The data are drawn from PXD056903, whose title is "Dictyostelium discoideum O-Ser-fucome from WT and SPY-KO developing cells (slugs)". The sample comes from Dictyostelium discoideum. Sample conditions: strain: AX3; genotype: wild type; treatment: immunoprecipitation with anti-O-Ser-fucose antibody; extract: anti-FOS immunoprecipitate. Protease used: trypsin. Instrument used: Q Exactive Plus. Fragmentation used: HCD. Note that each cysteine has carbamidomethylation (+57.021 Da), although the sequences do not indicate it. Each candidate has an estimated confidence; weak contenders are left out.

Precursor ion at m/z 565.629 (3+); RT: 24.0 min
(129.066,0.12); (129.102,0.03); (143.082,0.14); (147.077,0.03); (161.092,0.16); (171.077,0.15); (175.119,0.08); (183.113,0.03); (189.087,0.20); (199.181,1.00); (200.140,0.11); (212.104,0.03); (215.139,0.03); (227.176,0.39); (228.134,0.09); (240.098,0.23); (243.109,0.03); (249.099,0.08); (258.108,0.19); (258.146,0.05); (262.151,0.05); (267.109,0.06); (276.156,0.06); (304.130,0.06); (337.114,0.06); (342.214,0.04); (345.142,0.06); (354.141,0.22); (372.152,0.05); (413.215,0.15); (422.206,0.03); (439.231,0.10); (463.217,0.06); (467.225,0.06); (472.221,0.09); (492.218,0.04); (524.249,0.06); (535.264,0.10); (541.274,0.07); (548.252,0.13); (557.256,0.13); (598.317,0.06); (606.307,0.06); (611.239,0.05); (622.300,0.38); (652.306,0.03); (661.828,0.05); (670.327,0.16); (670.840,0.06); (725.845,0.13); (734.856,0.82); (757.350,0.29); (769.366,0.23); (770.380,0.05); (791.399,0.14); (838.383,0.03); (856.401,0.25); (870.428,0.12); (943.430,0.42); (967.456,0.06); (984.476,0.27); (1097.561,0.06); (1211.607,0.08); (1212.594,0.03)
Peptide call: IIEQNINLSEQHEK (very high)
Modified residues: none
Calculated mass: 1693.8635 Da
Intensity explained: 59%
Backbone bonds with an ion: 10 of 13
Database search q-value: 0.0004
Protein's organism: Dictyostelium discoideum
Residues whose order the peaks leave open: E3-Q4, S9-E10, E13-K14
Fragment matches: 129.10 = y1-H2O; 199.18 = a2; 200.14 = internal-NI-CO; 227.18 = b2; 228.13 = internal-NI; 240.10 = internal-EQ-H2O; 243.11 = internal-QN; 249.10 = internal-HE-H2O; 258.11 = internal-EQ; 258.15 = y2-H2O; 267.11 = internal-HE; 276.16 = y2; 345.14 = internal-SEQ; 354.14 = internal-EQN-H2O; 372.15 = internal-EQN; 413.22 = y3; 524.25 = y4-NH3; 541.27 = y4; 598.32 = b5; 606.31 = y10++; 652.31 = y5-H2O; 661.83 = y11-NH3++; 725.85 = y12-H2O++; 734.86 = y12++; 757.35 = y6; 791.40 = y13++; 870.43 = y7; 967.46 = y8-NH3; 984.48 = y8; 1097.56 = y9; 1211.61 = y10
Probable second peptide in the scan: STSSFSCLSR, 2+, precursor 566.26. Ions: 175.12 = y1; 189.09 = b2; 262.15 = y2; 535.26 = y4; 622.30 = y5; 769.37 = y6; 856.40 = y7; 943.43 = y8